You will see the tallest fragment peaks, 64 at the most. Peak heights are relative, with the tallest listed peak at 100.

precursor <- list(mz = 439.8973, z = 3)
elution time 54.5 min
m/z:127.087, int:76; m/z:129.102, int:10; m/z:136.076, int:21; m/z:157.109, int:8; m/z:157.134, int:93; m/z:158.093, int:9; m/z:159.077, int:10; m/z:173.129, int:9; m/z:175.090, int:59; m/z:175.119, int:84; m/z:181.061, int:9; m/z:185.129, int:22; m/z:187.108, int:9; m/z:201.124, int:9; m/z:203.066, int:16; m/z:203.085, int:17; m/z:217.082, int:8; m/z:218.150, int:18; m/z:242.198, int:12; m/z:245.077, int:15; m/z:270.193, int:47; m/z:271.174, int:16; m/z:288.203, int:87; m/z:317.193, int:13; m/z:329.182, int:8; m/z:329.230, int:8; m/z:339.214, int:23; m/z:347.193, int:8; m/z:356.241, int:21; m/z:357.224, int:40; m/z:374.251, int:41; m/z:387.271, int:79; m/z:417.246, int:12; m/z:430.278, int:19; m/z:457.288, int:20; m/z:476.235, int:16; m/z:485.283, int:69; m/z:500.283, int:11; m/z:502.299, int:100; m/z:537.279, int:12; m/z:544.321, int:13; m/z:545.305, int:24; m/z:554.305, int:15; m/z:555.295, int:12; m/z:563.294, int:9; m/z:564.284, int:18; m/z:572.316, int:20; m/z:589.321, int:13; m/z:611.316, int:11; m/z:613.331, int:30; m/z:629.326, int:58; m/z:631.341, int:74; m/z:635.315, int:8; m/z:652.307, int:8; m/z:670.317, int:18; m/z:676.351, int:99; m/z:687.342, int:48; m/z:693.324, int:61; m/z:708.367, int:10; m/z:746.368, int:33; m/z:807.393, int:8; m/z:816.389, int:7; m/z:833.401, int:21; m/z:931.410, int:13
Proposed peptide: RLSQSDEDVIR [0.99]
Calculated monoisotopic mass: 1316.6684 Da | Bonds covered: 9 of 10 | Source protein: WD repeat-containing protein 26 (WDR26, Q9H7D7) | Neutral mass: 1316.670 Da
Peak labels: 127.087 is b2-NH3++, 157.109 is y1-H2O, 158.093 is y1-NH3, 173.129 is int(LS-CO), 175.119 is y1, 201.124 is int(LS), 203.066 is int(SD), 217.082 is int(DE-CO), 242.198 is a2, 245.077 is int(DE), 270.193 is b2, 271.174 is y2-NH3, 288.203 is y2, 329.182 is int(LSQ), 329.230 is a3, 339.214 is b3-H2O, 357.224 is b3, 387.271 is y3, 457.288 is a4, 485.283 is b4, 502.299 is y4, 544.321 is a5, 554.305 is b5-H2O, 555.295 is b5-NH3, 572.316 is b5, 613.331 is y5-H2O, 631.341 is y5, 670.317 is b6-NH3, 687.342 is b6, 746.368 is y6, 816.389 is b7, 833.401 is y7, 931.410 is b8
Further peaks fit a co-eluting peptide: AMSLEEAK, 2+, precursor 439.72. Ions: 203.085 is b2, 218.150 is y2, 347.193 is y3, 476.235 is y4, 589.321 is y5, 676.351 is y6, 807.393 is y7

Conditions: Derived from Homo sapiens. Recorded for this sample: strain: HEK293T; material: cells; method: Q Exactive, data-dependent MS/MS. Digestion enzyme: trypsin. Precursor fragmentation: HCD.